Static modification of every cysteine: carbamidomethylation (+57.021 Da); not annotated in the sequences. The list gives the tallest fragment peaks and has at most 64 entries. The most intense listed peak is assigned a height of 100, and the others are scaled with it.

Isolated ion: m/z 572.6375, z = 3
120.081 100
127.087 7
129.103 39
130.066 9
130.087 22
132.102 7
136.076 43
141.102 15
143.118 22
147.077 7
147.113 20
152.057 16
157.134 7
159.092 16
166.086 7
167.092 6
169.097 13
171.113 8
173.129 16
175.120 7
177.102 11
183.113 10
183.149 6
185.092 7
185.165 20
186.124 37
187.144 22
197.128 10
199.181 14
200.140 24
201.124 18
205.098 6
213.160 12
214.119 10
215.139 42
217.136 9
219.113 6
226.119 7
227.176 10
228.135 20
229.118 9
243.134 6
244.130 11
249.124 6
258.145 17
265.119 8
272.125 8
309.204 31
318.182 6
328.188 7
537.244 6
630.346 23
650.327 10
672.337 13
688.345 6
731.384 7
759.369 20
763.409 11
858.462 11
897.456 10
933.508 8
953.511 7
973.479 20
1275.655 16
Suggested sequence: LNDGHLIPALGFGTYK (prob. 65%)
Neutral mass: 1714.891 Da
Peak labels: 120.081 immonium F; 136.076 immonium Y; 129.103 y(1)-H2O; 200.140 a(2); 130.087 y(1)-NH3; 147.113 y(1); 228.135 b(2); 672.337 y(6); 763.409 b(7); 858.462 p^2; 650.327 b(6); 147.077 y(2)-NH3^2; 953.511 y(9); 318.182 internal LGF; 537.244 b(5)

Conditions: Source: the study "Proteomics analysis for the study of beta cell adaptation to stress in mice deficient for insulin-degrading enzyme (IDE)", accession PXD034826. The origin of the sample is Mus musculus. Protease used: trypsin. The experiment used timsTOF as its mass spectrometer. The peak lists were processed by MaxQuant, which moves fragments of known charge to their 1+ m/z.